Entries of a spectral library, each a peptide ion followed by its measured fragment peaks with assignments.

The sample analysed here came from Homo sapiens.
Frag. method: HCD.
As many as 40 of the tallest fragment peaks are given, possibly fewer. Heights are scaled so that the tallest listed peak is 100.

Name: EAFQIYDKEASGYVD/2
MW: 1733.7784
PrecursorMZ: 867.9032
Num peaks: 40
120.082 21 imm F
136.077 100 imm Y
201.088 17 b_2
233.115 81 y_2
263.140 11 int. YV
276.136 24 int. FQ
308.127 14 int. SGY
320.162 15 a_3
348.154 12 b_3
407.195 14 int. YDK
458.208 19 b_4-H2O
471.216 10
476.217 33 b_4
540.232 14 y_5
571.290 18 b_5-H2O
589.301 52 b_5
652.305 13
661.313 35 b_12-H2O^2
670.314 21 b_12^2
737.849 40
738.350 44
742.844 12 b_13-H2O^2
751.330 21
751.847 38 b_13^2
752.350 64 b_13^2 iso1
801.882 22
804.382 11
869.763 11
914.391 17
983.438 20 y_9
1013.461 12
1146.501 51 y_10
1195.571 22 b_10
1259.590 25 y_11
1282.588 15
1283.617 14
1321.617 13 b_12-H2O
1339.625 42 b_12
1502.688 25 b_13
1503.689 34 b_13 iso1
Assignment confidence: 99%

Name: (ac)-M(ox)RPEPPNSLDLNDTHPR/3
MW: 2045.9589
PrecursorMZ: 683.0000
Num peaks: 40
110.073 14 imm H
136.077 7
175.121 15 y_1
190.056 15 b_1
201.126 14 int. SL
204.137 8
272.175 53 y_2
309.160 6 int. PPN
318.227 7
335.158 8 b_5^2
346.159 14 b_2
364.154 6
365.159 7
366.159 7
378.182 7
409.234 7 y_3
426.722 14 y_7^2
475.219 19 b_8-H2O^2
482.293 6
484.228 21 b_8^2
508.259 17 b_4-CH4SO
510.285 29 y_4
572.258 86 b_4
624.306 19 int. PPNSLD
625.311 27 y_5
661.673 6 parent-CH4SO^3
662.346 7
664.356 34
669.313 29 b_5
677.329 16 parent-NH3^3
738.374 8 y_13^2
739.356 58 y_6
852.444 38 y_7
880.411 16 b_7
881.401 13
949.427 13 b_8-H2O
950.444 18 y_8-NH3
967.464 100 y_8
1080.548 8 y_9
1195.557 20 b_10
Assignment confidence: 99%

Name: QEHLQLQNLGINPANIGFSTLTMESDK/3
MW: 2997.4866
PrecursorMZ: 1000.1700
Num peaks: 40
212.103 27 int. NP
228.134 14 int. NL
283.140 63 int. NPA
283.172 11
305.186 28
323.135 31
333.180 14
349.171 23 y_3
404.218 29
478.216 13 y_4
619.285 25 b_5-NH3
710.307 29 y_6
734.390 48 b_13-H2O^2
735.382 24
823.387 25 y_7
847.475 13
974.476 24 b_8-NH3
991.501 34 b_8
1011.470 36 y_9
1055.525 22
1087.544 14 b_9-NH3
1144.581 23 b_10-NH3
1158.546 35 y_10
1159.571 11
1161.609 30 b_10
1189.613 20
1215.556 100 y_11
1217.583 27
1274.685 13 b_11
1275.674 13
1302.681 22 y_24^2
1328.650 33 y_12
1359.694 24
1371.703 32 b_12-NH3
1381.823 12
1388.723 30 b_12
1442.682 31 y_13
1565.893 12
1610.786 30 y_15
1666.811 11
Assignment confidence: 99%